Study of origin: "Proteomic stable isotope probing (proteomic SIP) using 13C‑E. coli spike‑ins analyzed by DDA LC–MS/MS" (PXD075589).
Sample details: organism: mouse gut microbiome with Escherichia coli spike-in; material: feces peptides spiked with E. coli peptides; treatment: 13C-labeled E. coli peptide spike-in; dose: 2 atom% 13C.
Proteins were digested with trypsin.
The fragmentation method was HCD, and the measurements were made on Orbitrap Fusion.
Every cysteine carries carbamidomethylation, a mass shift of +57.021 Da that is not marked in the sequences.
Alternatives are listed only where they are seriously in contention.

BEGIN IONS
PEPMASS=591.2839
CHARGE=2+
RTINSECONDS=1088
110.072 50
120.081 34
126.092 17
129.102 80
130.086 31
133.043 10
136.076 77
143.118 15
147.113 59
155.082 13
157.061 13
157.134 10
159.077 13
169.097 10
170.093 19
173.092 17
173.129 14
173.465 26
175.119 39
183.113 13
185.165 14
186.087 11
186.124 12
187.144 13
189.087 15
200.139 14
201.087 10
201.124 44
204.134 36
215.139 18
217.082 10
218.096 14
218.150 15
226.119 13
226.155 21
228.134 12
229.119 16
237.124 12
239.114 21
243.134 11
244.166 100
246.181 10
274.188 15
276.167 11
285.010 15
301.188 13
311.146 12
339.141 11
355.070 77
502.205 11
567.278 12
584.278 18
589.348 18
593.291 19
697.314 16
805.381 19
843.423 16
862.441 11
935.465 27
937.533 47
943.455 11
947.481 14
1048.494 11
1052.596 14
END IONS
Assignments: 147.113 [y1 +K], 204.134 [y2 +G], 567.278 [y5 +TFD], 843.423 [y7 +YI], 339.141 [b4], 502.205 [b5 +Y], 129.102 [y1-H2O], 130.086 [y1-NH3], 186.124 [y2-H2O], 311.146 [a4], 110.072 [imm. H], 120.081 [imm. F], 136.076 [imm. Y]
Possible sequences:
* GSGHYITFDGK	99%
Chemical formula: C53H76N14O17 | Monoisotopic mass: 1180.5513 Da | Backbone bonds with an ion: 5 of 10 | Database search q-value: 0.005 | Measured neutral mass: 1180.553 Da | Order not shown by the fragments: G1-H4, T7-D9